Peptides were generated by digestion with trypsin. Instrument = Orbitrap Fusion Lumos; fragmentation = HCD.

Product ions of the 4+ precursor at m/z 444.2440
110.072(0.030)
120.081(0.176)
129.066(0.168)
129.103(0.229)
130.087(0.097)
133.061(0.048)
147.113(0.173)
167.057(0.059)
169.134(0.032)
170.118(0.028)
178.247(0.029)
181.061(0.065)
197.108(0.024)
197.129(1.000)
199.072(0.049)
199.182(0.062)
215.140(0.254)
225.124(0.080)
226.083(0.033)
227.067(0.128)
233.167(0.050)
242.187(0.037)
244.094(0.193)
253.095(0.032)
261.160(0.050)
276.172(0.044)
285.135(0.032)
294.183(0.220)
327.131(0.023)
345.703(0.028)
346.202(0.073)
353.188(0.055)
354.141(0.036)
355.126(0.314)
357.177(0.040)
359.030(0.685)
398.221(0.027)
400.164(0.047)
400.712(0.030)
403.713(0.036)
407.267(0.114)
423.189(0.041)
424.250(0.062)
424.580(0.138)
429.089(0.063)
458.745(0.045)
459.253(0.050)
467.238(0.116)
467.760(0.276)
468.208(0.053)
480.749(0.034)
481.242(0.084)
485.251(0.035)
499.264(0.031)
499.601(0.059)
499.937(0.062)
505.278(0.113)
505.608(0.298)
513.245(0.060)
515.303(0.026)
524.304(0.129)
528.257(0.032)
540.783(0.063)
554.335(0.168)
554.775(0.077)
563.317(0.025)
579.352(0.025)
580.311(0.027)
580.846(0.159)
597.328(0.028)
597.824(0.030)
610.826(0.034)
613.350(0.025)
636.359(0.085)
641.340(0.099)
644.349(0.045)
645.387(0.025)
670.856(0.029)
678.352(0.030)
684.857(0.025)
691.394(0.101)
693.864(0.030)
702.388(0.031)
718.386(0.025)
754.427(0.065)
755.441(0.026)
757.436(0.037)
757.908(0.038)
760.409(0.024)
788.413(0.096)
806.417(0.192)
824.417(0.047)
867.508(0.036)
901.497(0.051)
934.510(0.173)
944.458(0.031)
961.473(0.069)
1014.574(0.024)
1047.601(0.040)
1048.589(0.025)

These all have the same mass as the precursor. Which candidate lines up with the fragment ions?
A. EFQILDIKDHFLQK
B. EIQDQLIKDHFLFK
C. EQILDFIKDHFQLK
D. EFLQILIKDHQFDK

B
Matched b and y ions by option: 2 for A, 15 for B, 3 for C and 1 for D.

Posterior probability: 0.99
Ions assigned: imm H = 110.072; imm F = 120.081; y1-H2O = 129.103; y1-NH3 = 130.087; y1 = 147.113; a2 = 215.140; b2-H2O = 225.124; y2-H2O = 276.172; y2 = 294.183; y5++ = 346.202; b3-H2O = 353.188; internal IQD = 357.177; internal HFL = 398.221; internal DHF = 400.164; y6++ = 403.713; y3 = 407.267; y7-NH3++ = 459.253; y7++ = 467.760; b4-H2O = 468.208; internal DHFL = 513.245; y8-H2O++ = 515.303; y8++ = 524.304; internal KDHF = 528.257; y4 = 554.335; y9++ = 580.846; b10++ = 610.826; y10-NH3++ = 636.359; y5 = 691.394; y11-NH3++ = 693.864; y11++ = 702.388; y12-NH3++ = 757.908; y6-H2O = 788.413; y6 = 806.417; y7 = 934.510; y8 = 1047.601